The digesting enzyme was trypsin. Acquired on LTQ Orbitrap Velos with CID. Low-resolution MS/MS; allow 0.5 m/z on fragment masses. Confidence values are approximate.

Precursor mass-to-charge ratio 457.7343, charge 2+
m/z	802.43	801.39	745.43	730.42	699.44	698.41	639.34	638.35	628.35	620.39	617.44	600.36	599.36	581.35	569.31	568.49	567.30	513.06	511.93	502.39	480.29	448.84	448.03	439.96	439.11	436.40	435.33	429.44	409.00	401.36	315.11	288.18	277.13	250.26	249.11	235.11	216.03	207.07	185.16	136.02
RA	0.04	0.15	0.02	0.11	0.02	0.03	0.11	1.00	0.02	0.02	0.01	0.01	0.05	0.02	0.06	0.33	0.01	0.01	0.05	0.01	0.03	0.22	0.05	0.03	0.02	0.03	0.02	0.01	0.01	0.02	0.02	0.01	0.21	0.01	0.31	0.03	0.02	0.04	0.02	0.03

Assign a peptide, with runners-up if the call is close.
{"IYGTAFDK": 0.99}

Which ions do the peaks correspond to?
638.35 = y6; 249.11 = a2; 448.84 = parent-18^2+; 277.13 = b2; 801.39 = y7; 639.34 = y6 isotope; 802.43 = y7 isotope; 136.02 = imm Y; 480.29 = y4; 620.39 = y6-18

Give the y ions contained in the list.
y4, y6 and y7.